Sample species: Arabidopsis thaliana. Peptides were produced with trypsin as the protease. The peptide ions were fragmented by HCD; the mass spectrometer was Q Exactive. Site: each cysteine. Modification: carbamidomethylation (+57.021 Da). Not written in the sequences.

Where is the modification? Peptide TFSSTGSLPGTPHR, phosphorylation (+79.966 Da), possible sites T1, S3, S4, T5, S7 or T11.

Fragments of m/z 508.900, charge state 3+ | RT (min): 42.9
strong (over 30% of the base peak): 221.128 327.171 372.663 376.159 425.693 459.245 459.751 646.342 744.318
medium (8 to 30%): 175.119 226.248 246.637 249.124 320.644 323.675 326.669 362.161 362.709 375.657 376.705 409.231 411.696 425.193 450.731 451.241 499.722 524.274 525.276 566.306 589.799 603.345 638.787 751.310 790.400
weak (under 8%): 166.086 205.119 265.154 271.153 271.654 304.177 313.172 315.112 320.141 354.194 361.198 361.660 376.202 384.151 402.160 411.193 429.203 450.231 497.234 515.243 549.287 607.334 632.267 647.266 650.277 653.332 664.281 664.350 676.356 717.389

The observation of y6++ at 372.663, y5 at 647.266 and y6 at 744.318 is consistent with T11 and inconsistent with S7. It is T11, and not T5, that fits y6++ at 372.663, y5 at 647.266 and y6 at 744.318. The site that agrees with y6++ at 372.663, y5 at 647.266 and y6 at 744.318 is T11 and not S4. The location is T11: TFSSTGSLPGT(ph)PHR.

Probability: 99%
Labelled peaks: 175.119 y1 | 205.119 y3++ | 221.128 a2 | 246.637 y4-H3PO4++ | 249.124 b2 | 323.675 y6-H3PO4++ | 372.663 y6++ | 409.231 y3 | 429.203 y7++ | 549.287 y5-H3PO4 | 589.799 y12-H3PO4++ | 638.787 y12++ | 646.342 y6-H3PO4 | 647.266 y5 | 650.277 b7-H2O | 744.318 y6